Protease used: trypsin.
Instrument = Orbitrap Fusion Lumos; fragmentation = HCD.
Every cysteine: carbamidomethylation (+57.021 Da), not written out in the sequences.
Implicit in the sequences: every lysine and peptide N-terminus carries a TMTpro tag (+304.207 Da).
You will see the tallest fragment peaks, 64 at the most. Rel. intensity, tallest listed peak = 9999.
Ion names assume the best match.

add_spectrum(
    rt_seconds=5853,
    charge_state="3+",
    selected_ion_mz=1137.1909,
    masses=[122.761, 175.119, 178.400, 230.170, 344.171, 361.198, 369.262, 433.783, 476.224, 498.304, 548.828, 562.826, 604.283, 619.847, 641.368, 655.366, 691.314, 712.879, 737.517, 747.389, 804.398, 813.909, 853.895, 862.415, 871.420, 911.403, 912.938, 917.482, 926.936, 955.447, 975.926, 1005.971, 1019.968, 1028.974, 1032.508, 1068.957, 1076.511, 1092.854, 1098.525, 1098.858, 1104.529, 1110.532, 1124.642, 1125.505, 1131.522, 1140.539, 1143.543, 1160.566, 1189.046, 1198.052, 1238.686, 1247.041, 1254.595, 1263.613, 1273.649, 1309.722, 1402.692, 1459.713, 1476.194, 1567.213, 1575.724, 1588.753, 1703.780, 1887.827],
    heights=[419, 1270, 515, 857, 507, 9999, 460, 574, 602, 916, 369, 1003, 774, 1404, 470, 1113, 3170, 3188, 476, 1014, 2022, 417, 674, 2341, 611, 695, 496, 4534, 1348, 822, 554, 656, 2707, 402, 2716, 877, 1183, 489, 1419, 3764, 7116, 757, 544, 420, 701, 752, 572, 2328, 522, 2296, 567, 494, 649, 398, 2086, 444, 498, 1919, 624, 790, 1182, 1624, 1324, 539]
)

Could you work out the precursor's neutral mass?
The calculation (m/z − 1.00728) × 3 returns 3408.551 Da.

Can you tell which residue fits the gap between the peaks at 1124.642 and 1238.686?
The residue mass of asparagine (N) is 114.043, which matches the gap of 114.044.

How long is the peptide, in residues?
It has 23 residues.

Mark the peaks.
{"y1+": 175.119, "y2+": 361.198, "y3+": 476.224, "y4+": 604.283, "y5+": 691.314, "y6+": 804.398, "y7+": 917.482, "y8+": 1032.508, "y9+": 1160.566, "y10+": 1273.649, "y11+": 1402.692, "y12+": 1459.713, "y13+": 1588.753, "y14+": 1703.780, "b1+": 737.517, "b1++": 369.262, "b2++": 433.783, "b3++": 498.304, "b4+": 1124.642, "b4++": 562.826, "b5+": 1238.686, "b5++": 619.847, "b6+": 1309.722, "b6++": 655.366, "b7++": 712.879, "b9++": 853.895, "b10++": 911.403, "b11++": 975.926, "b13++": 1068.957, "b14++": 1125.505, "b16++": 1247.041, "y2-NH3+": 344.171, "y9-NH3+": 1143.543, "y16-H3PO4+": 1887.827, "b8-H3PO4++": 747.389, "b10-H3PO4++": 862.415, "b11-H3PO4++": 926.936, "b12-H3PO4++": 955.447, "b13-H3PO4++": 1019.968, "b14-H3PO4++": 1076.511, "b15-H3PO4++": 1140.539, "b16-H3PO4++": 1198.052, "b17-H3PO4++": 1254.595, "b21-H3PO4++": 1476.194, "p-H3PO4+++": 1104.529, "p-NH3+++": 1131.522}

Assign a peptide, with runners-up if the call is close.
KEEENADS[Phospho]DDEGELQDLLSQDWR (0.99)